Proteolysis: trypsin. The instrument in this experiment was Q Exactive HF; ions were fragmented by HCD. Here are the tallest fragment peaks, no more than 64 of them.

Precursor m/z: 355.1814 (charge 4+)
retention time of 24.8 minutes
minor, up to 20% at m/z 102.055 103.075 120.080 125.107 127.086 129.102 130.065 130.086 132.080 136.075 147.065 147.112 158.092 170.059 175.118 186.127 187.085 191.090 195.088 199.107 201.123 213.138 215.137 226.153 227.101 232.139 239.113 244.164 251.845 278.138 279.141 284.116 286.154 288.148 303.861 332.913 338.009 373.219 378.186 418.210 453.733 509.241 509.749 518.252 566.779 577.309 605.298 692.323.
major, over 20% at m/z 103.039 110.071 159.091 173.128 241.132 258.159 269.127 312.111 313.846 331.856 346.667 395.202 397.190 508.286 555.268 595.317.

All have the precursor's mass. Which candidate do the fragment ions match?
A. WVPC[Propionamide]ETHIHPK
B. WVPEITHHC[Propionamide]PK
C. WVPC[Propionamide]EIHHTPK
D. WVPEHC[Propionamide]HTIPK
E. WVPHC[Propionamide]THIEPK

Result: B, WVPEITHHC[Propionamide]PK.

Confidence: 99%
Peak annotations: {"110.071": "Imm-H", "258.159": "a2", "159.091": "Imm-W", "346.667": "y5 2+", "555.268": "y4", "397.190": "y6 2+", "129.102": "y1-H2O", "102.055": "Imm-E", "418.210": "y3", "244.164": "y2", "378.186": "y9 3+", "286.154": "b2", "147.112": "y1", "278.138": "y4 2+", "453.733": "y7 2+", "226.153": "y2-H2O", "130.086": "y1-NH3", "692.323": "y5", "566.779": "y9 2+", "518.252": "y8 2+"}